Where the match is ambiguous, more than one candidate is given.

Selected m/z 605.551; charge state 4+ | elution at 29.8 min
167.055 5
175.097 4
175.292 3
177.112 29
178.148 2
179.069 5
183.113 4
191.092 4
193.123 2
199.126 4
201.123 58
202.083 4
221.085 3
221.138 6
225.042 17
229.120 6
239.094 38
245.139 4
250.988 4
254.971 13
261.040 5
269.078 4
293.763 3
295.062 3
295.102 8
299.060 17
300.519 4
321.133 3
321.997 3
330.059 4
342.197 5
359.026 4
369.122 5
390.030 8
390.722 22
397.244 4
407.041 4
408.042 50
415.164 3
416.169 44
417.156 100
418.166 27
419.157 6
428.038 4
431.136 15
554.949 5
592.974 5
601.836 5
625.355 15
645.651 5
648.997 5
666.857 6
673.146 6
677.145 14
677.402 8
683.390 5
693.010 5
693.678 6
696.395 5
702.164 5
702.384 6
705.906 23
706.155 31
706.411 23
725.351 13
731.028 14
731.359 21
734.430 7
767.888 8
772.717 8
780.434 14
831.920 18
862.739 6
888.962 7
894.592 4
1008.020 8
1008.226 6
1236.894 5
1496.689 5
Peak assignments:
245.139: y5++
683.390: y7 +PP
342.197: y7++
780.434: y8 +P
390.722: y8++
666.857: y12++
702.384: y13++ +A
767.888: y14++ +M
831.920: y15++ +Q
554.949: y15+++
693.010: y18+++ +DWL
731.028: y19+++ +N
229.120: b2 +DL
201.123: a2
731.359: y19+++ 13C
Proposed peptide: DLNDWLQMAMQRHPPPAVSGR (90%)
Modified residues: none | Formula: C104H163N33O30S2 | Theoretical neutral mass: 2418.1685 Da | Backbone bonds with an ion: 9 of 20 | Protein: GTPase Der (der, A0A0H3CA55) | Location: 361-381 | Organism: Caulobacter vibrioides | Residues the ladder does not order: D1-L2, D4-L6, M10-H13, A17-R21

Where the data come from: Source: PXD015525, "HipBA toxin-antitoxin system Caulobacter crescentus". Organism of origin: Caulobacter vibrioides NA1000. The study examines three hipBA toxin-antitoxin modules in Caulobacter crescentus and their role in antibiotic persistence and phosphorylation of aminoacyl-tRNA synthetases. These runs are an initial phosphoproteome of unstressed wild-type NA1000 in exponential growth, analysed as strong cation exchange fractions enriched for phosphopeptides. Conditions of this sample: strain: NA1000; material: cells; genotype: wild type; time: exponential phase; medium: PYE; extract: SCX fraction, IMAC phosphopeptide enrichment. Proteolysis: trypsin. Tandem mass spectra were obtained on Q Exactive by means of HCD fragmentation.